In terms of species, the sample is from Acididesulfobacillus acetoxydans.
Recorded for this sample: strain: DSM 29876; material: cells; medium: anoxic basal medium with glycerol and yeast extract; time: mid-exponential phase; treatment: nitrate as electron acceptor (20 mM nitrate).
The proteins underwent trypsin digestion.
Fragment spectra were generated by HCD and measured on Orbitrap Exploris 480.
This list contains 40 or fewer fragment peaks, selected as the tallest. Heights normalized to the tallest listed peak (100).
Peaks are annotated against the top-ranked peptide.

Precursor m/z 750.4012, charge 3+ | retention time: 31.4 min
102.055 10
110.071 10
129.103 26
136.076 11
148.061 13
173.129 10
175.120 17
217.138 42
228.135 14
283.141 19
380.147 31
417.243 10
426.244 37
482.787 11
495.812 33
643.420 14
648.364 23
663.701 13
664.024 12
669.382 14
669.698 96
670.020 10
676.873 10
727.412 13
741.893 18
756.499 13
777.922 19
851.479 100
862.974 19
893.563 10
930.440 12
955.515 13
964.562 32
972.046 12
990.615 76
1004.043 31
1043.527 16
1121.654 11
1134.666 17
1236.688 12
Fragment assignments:
mz,ion
102.055,immonium E
110.071,immonium H
175.120,y1
228.135,b2
417.243,y3
Candidate peptides:
1) VQVINSLEPSIHALSDEELR	0.60
Observed mass: 2248.182 Da
Probably mixed in: YTDMPHLLLLER, charge 2, m/z 750.90; its peaks: b3 380.147, y6 756.499, y7 893.563, y8 990.615, y9 1121.654